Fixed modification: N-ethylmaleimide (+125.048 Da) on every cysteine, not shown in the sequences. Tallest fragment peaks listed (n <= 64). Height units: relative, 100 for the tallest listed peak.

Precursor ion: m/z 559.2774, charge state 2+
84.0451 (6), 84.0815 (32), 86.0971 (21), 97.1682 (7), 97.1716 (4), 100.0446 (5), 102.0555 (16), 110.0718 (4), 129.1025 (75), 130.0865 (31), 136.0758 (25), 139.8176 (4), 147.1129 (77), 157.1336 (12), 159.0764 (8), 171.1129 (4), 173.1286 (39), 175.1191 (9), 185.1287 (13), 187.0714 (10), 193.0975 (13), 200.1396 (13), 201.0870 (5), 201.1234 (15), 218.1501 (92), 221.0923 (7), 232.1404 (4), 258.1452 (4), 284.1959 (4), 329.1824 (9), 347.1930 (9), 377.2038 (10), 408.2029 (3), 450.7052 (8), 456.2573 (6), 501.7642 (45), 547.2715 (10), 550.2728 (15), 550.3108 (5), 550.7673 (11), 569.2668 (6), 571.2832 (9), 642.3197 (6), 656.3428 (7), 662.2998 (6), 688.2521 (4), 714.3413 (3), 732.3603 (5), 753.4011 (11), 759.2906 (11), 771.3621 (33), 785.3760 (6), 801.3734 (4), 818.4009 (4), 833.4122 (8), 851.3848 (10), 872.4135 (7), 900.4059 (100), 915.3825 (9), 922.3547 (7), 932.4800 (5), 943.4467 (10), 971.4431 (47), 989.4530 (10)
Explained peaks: b8 = 900.4059; y2 = 218.1501; y1 = 147.1129; y1-18 = 129.1025; b9 = 971.4431; y9(2+) = 501.7642; b7 = 771.3621; imm K-17 = 84.0815; y1-17 = 130.0865; imm L/I = 86.0971; imm E = 102.0555; precursor-18(2+) = 550.2728; y2-17 = 201.1234; int AL = 185.1287; y2-18 = 200.1396; int AL-28 = 157.1336; precursor-17(2+) = 550.7673; y5 = 547.2715; a9 = 943.4467; b2 = 187.0714; y3-18 = 329.1824; b5 = 571.2832; y3 = 347.1930; a2 = 159.0764; b8(2+) = 450.7052; a8 = 872.4135; imm E-18 = 84.0451; b4 = 456.2573; b6 = 642.3197; y6 = 662.2998; int AE = 201.0870; y7 = 818.4009; y7-17 = 801.3734
Peptide: DALRDAEEAK
Estimated probability: 99%
Formula: C45H76N14O19
Monoisotopic mass: 1116.5411 Da
Precursor error: -0.8 ppm
Bonds covered: 9 of 9
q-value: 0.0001
Observed mass: 1116.540 Da
Residues the ladder does not order: none

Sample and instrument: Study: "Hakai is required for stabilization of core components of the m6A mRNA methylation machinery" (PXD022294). The origin of the sample is Drosophila melanogaster. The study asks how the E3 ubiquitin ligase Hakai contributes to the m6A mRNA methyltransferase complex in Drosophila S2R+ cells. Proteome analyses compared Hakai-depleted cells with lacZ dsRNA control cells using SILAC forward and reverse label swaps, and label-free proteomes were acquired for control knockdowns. Conditions of this sample: strain: S2R+; material: cells; genotype: control knockdown (lacZ dsRNA). Protein cleavage by trypsin. Acquisition details: instrument Q Exactive Plus, fragmentation HCD.